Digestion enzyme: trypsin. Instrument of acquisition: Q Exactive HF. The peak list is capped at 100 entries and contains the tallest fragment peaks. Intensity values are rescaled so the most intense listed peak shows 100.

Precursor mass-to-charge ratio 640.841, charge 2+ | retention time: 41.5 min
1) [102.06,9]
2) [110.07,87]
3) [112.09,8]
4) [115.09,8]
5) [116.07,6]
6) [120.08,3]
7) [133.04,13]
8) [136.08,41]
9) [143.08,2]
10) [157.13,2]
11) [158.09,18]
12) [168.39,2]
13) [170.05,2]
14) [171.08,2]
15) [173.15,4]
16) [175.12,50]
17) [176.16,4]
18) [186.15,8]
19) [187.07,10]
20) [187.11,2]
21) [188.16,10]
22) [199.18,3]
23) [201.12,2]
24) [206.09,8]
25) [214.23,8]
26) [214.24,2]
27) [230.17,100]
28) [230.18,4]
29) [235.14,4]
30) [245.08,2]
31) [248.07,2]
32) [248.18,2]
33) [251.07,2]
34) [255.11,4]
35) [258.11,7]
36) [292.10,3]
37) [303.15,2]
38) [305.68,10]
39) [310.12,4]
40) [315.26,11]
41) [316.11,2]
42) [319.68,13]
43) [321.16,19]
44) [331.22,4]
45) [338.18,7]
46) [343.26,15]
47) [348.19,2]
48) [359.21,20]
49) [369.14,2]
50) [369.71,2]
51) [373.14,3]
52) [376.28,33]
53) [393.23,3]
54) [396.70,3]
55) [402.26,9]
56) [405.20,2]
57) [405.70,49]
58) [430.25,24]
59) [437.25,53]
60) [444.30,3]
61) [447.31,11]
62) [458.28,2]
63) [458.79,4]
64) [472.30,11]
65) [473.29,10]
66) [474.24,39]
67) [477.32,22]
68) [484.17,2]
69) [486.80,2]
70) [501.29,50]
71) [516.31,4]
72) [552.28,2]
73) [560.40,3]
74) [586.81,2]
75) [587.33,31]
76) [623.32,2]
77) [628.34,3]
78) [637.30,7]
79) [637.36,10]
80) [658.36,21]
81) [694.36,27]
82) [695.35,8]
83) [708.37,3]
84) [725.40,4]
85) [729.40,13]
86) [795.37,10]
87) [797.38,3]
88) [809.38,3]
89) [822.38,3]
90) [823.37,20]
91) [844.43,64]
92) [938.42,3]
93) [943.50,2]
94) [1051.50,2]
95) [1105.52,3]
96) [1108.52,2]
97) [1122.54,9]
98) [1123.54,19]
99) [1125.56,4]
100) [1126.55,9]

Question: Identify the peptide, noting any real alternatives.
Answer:
1) (+229.16)-LEDAADVYR (confident)

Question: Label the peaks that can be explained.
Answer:
cleaved tag 230.17
b(6) 844.43
y(3) 437.25
y(1) 175.12
immonium Y 136.08
b(3) 587.33
y(6) 694.36
b(4) 658.36
y(2)-NH3 321.16
y(1)-NH3 158.09
b(1) 343.26
b(5) 729.40
b(2) 472.30
a(1) 315.26
immonium E 102.06
immonium R-NH3 112.09
DAA internal 258.11
y(2) 338.18
y(7) 809.38
DAAD internal 373.14
a(2) 444.30
y(8) 938.42
y(5) 623.32
EDA internal 316.11
y(4) 552.28
b(7) 943.50

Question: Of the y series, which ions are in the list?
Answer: y1, y2, y3, y4, y5, y6, y7 and y8.

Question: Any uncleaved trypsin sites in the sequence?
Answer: None were missed.

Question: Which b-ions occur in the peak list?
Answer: b1, b2, b3, b4, b5, b6 and b7.